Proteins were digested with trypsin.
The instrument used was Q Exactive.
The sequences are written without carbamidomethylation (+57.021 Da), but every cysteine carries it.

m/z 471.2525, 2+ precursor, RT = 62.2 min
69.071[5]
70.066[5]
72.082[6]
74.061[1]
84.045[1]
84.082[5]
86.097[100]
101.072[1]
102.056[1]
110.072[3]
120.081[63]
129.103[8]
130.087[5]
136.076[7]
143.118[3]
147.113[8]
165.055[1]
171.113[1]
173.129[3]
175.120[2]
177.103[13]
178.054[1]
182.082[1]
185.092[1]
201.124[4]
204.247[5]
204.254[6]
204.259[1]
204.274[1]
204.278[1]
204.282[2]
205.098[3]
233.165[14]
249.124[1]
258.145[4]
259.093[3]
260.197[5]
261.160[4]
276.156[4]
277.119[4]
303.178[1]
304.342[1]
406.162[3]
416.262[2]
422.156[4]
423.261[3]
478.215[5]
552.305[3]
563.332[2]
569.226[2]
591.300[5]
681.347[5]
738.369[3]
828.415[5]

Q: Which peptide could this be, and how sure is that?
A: IFEEYLK
Probability: 99%

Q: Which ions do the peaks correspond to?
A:
86.10  imm(L/I)
120.08  imm(F)
233.17  a2
129.10  y1-H2O
147.11  y1
136.08  imm(Y)
828.42  y6
260.20  y2
84.08  imm(K-NH3)
130.09  y1-NH3
681.35  y5
277.12  int(FE)
422.16  int(EEY)
261.16  b2
406.16  int(FEE)
423.26  y3
259.09  int(EE)
552.31  y4
569.23  int(FEEY)
102.06  imm(E)
249.12  int(FE-CO)
84.05  imm(E-H2O)

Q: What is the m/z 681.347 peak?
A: m/z 681.347 = y5; the last 5 residues (EEYLK), charge 1+.

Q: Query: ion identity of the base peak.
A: The signal at m/z 86.097 is annotated imm(L/I): the immonium ion of leucine or isoleucine.

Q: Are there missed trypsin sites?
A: Zero missed sites.